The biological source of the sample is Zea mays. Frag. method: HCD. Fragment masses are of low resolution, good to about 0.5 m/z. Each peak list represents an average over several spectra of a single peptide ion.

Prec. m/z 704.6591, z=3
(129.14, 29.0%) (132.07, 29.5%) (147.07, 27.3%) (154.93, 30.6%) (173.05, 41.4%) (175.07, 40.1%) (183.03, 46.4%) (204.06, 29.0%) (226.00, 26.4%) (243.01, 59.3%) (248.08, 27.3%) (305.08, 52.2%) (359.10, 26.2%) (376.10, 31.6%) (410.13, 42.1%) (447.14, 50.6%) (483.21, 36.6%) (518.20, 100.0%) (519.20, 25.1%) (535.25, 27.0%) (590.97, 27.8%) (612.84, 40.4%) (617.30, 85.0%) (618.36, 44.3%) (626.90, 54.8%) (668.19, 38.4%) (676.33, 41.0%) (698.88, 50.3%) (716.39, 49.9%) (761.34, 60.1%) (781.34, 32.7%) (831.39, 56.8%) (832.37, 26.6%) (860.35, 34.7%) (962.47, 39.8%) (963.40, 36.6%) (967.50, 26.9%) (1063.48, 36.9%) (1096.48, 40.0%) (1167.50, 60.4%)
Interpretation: GPDDSHQYNTHVLIDDTGK, probability 90%
Mods: none; Calculated monoisotopic mass: 2110.9556 Da; Cleavages seen: 7 of 18; Order not fixed by the main ion series: G1-P2, D3-H11
Annotated peaks:
761.34  y7
626.90  b11++
305.08  y3
698.88  prec-H2O+++
676.33  b12++
860.35  y8
154.93  b2
204.06  y2
129.14  y1-H2O
590.97  b6-H2O
147.07  y1
535.25  y5